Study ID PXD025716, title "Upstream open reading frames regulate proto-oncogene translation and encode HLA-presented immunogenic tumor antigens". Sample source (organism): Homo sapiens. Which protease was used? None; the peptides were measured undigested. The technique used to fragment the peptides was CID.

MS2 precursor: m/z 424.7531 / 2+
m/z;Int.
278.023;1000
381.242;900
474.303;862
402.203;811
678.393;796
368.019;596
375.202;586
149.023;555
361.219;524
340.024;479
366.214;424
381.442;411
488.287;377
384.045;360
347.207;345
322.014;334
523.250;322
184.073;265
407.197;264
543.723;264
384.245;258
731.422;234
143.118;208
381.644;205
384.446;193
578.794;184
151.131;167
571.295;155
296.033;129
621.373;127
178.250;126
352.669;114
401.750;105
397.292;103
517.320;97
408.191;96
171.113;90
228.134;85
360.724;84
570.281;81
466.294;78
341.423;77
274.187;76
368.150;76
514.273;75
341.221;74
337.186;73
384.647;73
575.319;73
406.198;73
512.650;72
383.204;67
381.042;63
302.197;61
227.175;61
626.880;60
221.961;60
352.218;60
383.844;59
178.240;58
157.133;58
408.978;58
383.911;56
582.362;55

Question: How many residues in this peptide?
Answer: It contains 8 residues.

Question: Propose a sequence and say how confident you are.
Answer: GLGFISRV 99%

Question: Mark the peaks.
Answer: a(2) at 143.118 | b(2) at 171.113 | b(3) at 228.134 | y(2) at 274.187 | a(4) at 347.207 | y(3) at 361.219 | b(7)^2 at 366.214 | b(4) at 375.202 | y(4) at 474.303 | b(5) at 488.287 | b(6) at 575.319 | y(5) at 621.373 | y(6) at 678.393 | b(7) at 731.422